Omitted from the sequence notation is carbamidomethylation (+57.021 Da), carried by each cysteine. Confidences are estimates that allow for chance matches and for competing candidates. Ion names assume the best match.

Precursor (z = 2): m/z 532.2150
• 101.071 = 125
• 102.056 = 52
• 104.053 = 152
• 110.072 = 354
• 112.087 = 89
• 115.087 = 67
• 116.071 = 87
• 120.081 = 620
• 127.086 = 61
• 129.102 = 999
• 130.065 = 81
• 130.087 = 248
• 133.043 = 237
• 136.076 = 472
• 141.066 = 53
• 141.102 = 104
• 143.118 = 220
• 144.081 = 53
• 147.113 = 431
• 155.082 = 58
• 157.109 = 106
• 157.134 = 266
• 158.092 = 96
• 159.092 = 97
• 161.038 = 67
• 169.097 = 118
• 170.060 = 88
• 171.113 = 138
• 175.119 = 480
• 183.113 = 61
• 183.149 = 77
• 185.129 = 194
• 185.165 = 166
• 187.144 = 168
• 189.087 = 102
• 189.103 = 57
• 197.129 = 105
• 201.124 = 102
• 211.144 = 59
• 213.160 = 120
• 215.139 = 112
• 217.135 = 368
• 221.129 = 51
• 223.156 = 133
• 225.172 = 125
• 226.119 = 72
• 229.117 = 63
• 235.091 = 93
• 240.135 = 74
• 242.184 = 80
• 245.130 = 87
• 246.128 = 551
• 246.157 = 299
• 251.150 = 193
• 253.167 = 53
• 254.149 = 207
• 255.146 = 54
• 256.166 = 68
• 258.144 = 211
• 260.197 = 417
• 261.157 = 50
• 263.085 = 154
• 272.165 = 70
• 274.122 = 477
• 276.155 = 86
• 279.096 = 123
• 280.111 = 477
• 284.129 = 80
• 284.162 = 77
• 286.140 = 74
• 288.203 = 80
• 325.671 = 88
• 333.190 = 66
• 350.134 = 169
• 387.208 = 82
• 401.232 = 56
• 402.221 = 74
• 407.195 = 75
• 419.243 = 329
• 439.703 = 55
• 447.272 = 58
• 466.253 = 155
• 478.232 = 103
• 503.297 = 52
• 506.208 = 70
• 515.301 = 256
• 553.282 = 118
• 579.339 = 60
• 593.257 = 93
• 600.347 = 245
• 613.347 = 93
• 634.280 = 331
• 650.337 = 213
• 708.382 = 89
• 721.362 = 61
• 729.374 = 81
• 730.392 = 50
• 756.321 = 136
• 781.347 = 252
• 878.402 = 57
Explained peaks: 129.102 is y1-H2O | 120.081 is Imm-F | 280.111 is a2 | 136.076 is Imm-Y | 147.113 is y1 | 130.087 is y1-NH3 | 133.043 is a1 | 258.144 is y2-H2O | 350.134 is int(YDA) | 104.053 is Imm-M | 756.321 is y6 | 478.232 is y4 | 593.257 is y5 | 276.155 is y2 | 407.195 is y3 | 102.056 is Imm-E
Sequences that fit:
* CFYDAMEK | 99%
Modifications: only the fixed ones
Error: +0.4 ppm
Backbone bonds with an ion: 6 of 7
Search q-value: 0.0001
From protein: Mitochondrial ribosomal protein subunit S4 (NCU10311, A7UXE7)
Location: 219-226
Taxon: Neurospora crassa

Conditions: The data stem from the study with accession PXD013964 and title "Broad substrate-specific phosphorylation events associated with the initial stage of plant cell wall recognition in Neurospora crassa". Organism: Neurospora crassa. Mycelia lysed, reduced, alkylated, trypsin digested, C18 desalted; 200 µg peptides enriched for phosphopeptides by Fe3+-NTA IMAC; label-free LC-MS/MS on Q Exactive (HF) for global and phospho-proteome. Conditions of this sample: strain: FGSC 2489; genotype: wild type; medium: Vogel's salts, pre-grown on 2% sucrose; treatment: glucomannodextrins; dose: 2 mM; time: 2 minute. Peptides were generated by digestion with trypsin.